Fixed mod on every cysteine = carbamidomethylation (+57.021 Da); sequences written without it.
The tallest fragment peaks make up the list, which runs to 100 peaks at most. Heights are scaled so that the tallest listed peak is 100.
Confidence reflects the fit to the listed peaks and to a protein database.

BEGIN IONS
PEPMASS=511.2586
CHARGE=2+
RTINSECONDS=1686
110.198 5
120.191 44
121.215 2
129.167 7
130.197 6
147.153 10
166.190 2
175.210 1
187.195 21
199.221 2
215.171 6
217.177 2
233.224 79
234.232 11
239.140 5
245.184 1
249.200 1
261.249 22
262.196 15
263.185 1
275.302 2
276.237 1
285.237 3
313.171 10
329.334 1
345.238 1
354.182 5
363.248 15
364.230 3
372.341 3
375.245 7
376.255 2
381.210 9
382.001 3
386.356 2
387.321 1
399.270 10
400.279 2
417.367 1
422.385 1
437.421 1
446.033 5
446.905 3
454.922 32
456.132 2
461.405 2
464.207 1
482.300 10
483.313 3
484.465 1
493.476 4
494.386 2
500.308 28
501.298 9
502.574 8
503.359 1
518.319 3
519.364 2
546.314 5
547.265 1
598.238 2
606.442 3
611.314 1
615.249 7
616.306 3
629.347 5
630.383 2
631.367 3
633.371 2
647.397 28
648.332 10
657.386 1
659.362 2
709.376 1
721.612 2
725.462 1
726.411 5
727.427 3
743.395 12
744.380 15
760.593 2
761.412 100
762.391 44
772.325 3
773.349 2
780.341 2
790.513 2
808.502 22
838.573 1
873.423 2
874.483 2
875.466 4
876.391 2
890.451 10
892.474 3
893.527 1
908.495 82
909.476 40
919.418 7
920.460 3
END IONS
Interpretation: IFNFHTDK
Match confidence: weak, 60%
Precursor neutral mass: 1020.503 Da
Annotation: no ion series assigned

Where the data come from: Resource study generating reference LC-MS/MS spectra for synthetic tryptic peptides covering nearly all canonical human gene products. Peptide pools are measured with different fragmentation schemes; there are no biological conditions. Conditions of this sample: run type: standard. Fragmented by HCD. Sample: chemically synthesised peptides.